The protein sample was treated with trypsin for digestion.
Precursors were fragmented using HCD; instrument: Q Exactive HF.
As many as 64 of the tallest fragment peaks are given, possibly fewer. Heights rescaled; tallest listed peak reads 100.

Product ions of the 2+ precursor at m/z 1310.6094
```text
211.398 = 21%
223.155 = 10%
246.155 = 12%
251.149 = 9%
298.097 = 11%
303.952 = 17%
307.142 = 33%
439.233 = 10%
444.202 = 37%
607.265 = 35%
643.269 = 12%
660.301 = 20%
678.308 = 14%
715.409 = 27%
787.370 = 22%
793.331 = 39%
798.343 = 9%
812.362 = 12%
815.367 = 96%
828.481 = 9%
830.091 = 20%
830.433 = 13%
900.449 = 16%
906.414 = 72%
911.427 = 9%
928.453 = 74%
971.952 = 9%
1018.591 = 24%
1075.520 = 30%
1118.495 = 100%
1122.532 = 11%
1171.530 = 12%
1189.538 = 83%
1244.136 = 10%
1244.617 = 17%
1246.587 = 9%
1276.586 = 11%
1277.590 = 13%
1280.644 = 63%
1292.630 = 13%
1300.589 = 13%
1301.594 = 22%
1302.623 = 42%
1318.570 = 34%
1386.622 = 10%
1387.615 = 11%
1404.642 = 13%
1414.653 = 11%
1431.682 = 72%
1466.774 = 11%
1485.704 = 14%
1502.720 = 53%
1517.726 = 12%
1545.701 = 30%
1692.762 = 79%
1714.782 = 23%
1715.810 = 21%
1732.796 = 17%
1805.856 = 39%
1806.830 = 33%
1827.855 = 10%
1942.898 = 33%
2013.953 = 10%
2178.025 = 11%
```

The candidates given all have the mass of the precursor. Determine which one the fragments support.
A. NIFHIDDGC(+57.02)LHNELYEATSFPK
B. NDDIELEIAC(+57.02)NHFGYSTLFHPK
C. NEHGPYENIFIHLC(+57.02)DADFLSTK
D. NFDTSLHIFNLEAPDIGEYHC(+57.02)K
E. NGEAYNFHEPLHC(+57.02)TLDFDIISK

Chosen: D (NFDTSLHIFNLEAPDIGEYHC(+57.02)K).

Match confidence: 99%
Peak assignments: 223.155 (int. LH-CO), 251.149 (int. LH), 298.097 (int. HC(+57.02)), 307.142 (y2), 439.233 (int. TSLH), 444.202 (y3), 607.265 (y4), 660.301 (b6-H2O), 678.308 (b6), 787.370 (a7), 793.331 (y6), 798.343 (b7-NH3), 815.367 (b7), 906.414 (y7), 911.427 (b8-NH3), 928.453 (b8), 971.952 (y16^2+), 1075.520 (b9), 1118.495 (y9), 1122.532 (y19^2+), 1189.538 (y10), 1301.594 (precursor-H2O^2+), 1302.623 (b11), 1318.570 (y11), 1414.653 (b12-NH3), 1431.682 (b12), 1485.704 (b13-NH3), 1502.720 (b13), 1545.701 (y13), 1692.762 (y14), 1714.782 (b15), 1805.856 (y15), 1942.898 (y16), 2013.953 (b18)